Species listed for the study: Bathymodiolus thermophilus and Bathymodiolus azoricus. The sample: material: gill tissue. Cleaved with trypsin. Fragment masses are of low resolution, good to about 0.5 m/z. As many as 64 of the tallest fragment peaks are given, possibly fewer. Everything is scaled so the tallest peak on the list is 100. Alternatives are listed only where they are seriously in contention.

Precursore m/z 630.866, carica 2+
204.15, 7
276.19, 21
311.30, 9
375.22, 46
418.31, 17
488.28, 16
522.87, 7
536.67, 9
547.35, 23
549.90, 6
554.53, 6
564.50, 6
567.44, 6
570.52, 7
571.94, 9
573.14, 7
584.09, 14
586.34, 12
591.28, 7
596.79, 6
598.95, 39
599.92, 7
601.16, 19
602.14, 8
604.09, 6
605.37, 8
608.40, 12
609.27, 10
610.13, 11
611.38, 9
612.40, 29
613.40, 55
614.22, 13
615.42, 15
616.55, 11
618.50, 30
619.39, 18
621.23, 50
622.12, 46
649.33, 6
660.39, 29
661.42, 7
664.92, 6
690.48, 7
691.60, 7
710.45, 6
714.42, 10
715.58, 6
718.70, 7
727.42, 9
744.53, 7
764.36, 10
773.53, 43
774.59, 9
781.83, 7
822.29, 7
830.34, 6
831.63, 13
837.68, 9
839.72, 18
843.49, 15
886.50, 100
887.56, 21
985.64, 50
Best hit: M[+15.9949]QVILLETIGK
Confidence in the match: 0.99
Molecular formula: C56H101N13O17S; Calculated mass: 1259.7159 Da; Measured neutral mass: 1259.717 Da; Residues whose order the peaks leave open: M1-Q2, T8-I9, G10-K11
Annotated peaks: 204.15 y(2)+, 276.19 b(2)+, 375.22 b(3)+, 418.31 y(4)+, 488.28 b(4)+, 547.35 y(5)+, 660.39 y(6)+, 661.42 y(6)+ M+1, 714.42 b(6)+, 773.53 y(7)+, 774.59 y(7)+ M+1, 843.49 b(7)+, 886.50 y(8)+, 887.56 y(8)+ M+1, 985.64 y(9)+